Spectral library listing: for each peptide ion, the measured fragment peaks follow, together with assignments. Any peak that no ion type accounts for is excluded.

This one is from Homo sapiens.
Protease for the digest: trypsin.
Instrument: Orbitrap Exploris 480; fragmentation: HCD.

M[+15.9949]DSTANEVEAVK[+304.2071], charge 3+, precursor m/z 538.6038
143.118	103	internal AV-CO
155.081	144	internal TA-H2O
171.112	23	internal AV
173.092	49	internal TA
183.076	27	internal EA-H2O
199.071	30	b2-CH4SO
201.086	47	internal EA
201.123	30	internal EV-CO
226.082	22	internal NE-H2O
229.118	67	internal EV
244.092	62	internal NE
263.069	140	b2
275.697	31	y2 2+
300.155	20	internal VEA
305.214	164	whole tag
350.101	38	b3
433.138	70	b4-H2O
451.148	48	b4
451.319	999	y1
504.175	67	b5-H2O
522.186	60	b5
550.387	338	y2
618.218	35	b6-H2O
621.424	237	y3
636.228	102	b6
701.271	52	b7-CH4SO
732.456	59	y4-H2O
747.260	57	b7-H2O
748.243	65	b7-NH3
750.466	229	y4
765.270	340	b7
864.338	42	b8
Assignment confidence: 99%

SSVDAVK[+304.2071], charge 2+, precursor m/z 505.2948
147.076	285	a2
157.060	98	b2-H2O
175.071	333	b2
256.129	252	b3-H2O
274.139	29	b3
284.124	26	internal SVD-H2O
286.139	141	internal VDA
302.134	84	internal SVD
305.214	133	whole tag
371.155	46	b4-H2O
373.171	21	internal SVDA
389.166	90	b4
442.193	35	b5-H2O
451.319	999	y1
550.387	342	y2
621.424	172	y3
736.451	131	y4
Assignment confidence: 98%

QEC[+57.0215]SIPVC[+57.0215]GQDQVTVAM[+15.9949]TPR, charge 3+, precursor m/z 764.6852
169.133	338	internal PV-CO
175.119	173	y1
186.087	94	internal GQ
197.128	199	internal PV
218.059	120	internal C[+57.0215]G
230.113	94	a2
240.098	132	b2-H2O
241.081	215	b2-NH3
244.092	215	internal QD
255.145	120	y2-NH3
258.108	215	b2
272.171	283	y2
346.118	251	internal C[+57.0215]GQ
356.192	84	y3-NH3
357.159	284	internal PVC[+57.0215]
373.219	153	y3
400.128	90	b3-H2O
401.112	215	b3-NH3
418.139	185	b3
461.144	222	internal C[+57.0215]GQD
487.160	347	b4-H2O
505.170	195	b4
520.253	135	y4
527.293	312	y5-CH4SO
542.238	192	internal PVC[+57.0215]GQ
590.260	106	a5
591.291	499	y5
600.244	421	b5-H2O
618.255	223	b5
626.361	230	y6-CH4SO
657.265	239	internal PVC[+57.0215]GQD
690.360	353	y6
727.409	939	y7-CH4SO
791.406	999	y7
796.365	78	b7-H2O
826.476	621	y8-CH4SO
890.475	448	y8
954.535	236	y9-CH4SO
1018.535	178	y9
1069.563	303	y10-CH4SO
1133.558	199	y10
1254.643	158	y12-CH4SO
1318.640	80	y12
Assignment confidence: 99%

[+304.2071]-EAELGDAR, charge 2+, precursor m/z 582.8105
112.087	35	imm R-NH3
158.092	80	y1-NH3
175.118	235	y1
229.129	68	y2-NH3
246.155	999	y2
305.213	46	whole tag
344.156	22	y3-NH3
361.182	15	y3
401.176	15	y4-NH3
406.261	21	a1
418.202	13	y4
434.256	76	b1
505.292	46	b2
514.261	17	y5-NH3
531.287	88	y5
606.341	26	a3
634.335	153	b3
731.366	104	y7
747.419	37	b4
804.439	30	b5
919.466	251	b6
Assignment confidence: 99%